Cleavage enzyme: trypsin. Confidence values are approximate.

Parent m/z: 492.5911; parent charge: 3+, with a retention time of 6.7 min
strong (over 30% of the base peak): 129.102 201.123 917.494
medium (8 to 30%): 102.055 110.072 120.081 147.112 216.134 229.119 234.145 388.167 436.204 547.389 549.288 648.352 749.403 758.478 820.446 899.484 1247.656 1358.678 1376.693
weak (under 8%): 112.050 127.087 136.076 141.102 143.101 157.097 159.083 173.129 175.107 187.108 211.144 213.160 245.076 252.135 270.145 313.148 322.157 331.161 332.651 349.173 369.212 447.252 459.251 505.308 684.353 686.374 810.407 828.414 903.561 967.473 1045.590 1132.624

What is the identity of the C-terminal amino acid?
Lysine, symbol K.

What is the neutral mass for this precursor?
1474.751 Da, calculated as (m/z − 1.00728) × 3.

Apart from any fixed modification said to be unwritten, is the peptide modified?
No modification to report.

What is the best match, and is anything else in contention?
VEDSKPATVLSDSK (prob. 0.99)

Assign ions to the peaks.
y1-H2O 129.102
y9 917.494
a2 201.123
y2 234.145
y2-H2O 216.134
y5 549.288
y4 436.204
y1 147.112
b2 229.119
y13 1376.693
y13-H2O 1358.678
y9-H2O 899.484
y12 1247.656
y6 648.352
immonium E 102.055
y7 749.403
y8 820.446
b8-H2O 810.407
b8 828.414
y9²⁺ 459.251
PATV internal 369.212
y3 349.173
y10 1045.590
y11 1132.624
ED internal 245.076
PAT internal 270.145
y3-H2O 331.161
VL internal 213.160
PAT-H2O internal 252.135

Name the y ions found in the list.
y1, y2, y3, y4, y5, y6, y7, y8, y9, y10, y11, y12 and y13.